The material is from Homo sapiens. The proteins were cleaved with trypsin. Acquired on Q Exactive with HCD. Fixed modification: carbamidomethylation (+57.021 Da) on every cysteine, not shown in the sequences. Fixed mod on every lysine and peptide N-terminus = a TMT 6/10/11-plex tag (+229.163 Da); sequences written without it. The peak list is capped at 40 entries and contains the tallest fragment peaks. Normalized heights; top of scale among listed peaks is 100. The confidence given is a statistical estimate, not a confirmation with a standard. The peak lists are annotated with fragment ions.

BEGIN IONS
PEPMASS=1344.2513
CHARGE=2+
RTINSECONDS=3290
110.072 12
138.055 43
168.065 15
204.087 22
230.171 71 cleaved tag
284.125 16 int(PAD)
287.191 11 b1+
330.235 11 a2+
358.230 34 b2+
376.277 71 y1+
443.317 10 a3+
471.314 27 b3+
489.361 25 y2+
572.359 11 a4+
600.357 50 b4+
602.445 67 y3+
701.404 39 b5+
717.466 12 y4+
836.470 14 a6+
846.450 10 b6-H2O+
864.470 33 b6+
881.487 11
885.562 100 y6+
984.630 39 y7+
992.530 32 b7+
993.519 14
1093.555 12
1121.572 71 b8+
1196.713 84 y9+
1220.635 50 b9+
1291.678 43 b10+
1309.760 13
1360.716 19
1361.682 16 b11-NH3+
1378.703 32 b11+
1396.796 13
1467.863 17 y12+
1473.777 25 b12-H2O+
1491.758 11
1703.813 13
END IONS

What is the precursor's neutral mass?
It comes to 2686.488 Da, via (m/z − 1.00728) × 2.

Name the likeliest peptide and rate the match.
GAIETYQEVASLPDVPADLLK
Est. probability: 99%